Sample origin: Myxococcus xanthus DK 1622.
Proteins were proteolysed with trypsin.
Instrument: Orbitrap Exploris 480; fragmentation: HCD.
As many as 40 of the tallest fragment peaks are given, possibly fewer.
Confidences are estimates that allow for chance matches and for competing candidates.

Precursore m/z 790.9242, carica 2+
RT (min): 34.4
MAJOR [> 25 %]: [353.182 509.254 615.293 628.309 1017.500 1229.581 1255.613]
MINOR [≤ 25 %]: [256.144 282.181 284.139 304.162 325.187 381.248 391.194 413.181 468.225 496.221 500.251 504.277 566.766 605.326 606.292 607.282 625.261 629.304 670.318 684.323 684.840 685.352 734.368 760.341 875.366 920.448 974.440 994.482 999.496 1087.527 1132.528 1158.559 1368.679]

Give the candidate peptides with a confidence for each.
VLLPALVDMGGPENR (confidence 99%)

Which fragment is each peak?
y12++ at 628.309; y12+ at 1255.613; y8+ at 875.366; y13++ at 684.840; y9+ at 974.440; y6+ at 629.304; y10+ at 1087.527; y7+ at 760.341; y11+ at 1158.559; y13+ at 1368.679

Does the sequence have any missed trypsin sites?
Zero missed sites.

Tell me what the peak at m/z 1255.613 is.
m/z 1255.613 is y12+: the last 12 residues (PALVDMGGPENR), charge 1+.

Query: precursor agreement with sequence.
That is an error of -3.4 ppm, since the calculated m/z is 790.9269.

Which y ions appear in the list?
y6, y7, y8, y9, y10, y11, y12 and y13.